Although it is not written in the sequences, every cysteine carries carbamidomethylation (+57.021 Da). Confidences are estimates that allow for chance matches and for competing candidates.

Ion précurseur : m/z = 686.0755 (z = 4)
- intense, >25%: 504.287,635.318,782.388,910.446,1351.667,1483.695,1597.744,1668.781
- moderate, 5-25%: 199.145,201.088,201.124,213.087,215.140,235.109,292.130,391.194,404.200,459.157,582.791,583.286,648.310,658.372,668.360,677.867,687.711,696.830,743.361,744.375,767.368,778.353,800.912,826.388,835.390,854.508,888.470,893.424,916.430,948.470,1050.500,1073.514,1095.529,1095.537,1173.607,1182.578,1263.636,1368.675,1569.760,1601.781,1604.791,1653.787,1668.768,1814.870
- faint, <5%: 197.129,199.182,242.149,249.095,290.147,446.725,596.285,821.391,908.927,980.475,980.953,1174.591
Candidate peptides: {"RM(ox)EAPPHIFSVSDNAYQFMLTDR": "98%"}
PTMs: oxidation on M2 | Chemical formula: C120H181N33O37S2 | Theoretical neutral mass: 2740.2738 Da | Error: -0.3 ppm | Explained intensity: 73% | Backbone bonds with an ion: 13 of 22 | Stretches of unproven order: R1-H7, V11-S12, M19-L20, D22-R23
Explained peaks:
int LT-H2O	197.13
int EA	201.09
int LT	215.14
int FS	235.11
y2	290.15
int YQ	292.13
y3	391.19
y7-H2O(2+)	446.73
b10-H2O(2+)	582.79
b10-NH3(2+)	583.29
y5	635.32
y6	782.39
b15-NH3(2+)	826.39
b7	835.39
y7-NH3	893.42
y7	910.45
b16(2+)	916.43
b8	948.47
y8	1073.51
b9	1095.54
b10	1182.58
b11-H2O	1263.64
b12-NH3	1351.67
b12	1368.68
b13	1483.70
a14	1569.76
b14	1597.74
b15-CH4SO	1604.79
b15	1668.78

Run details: The sample analysed here came from Danio rerio. Conditions of this sample: material: regenerating mandible tissue. The digestion used trypsin. MS/MS acquired on Q Exactive HF. Multiply charged fragments may be listed at their singly charged m/z, since the data were charge-deconvoluted.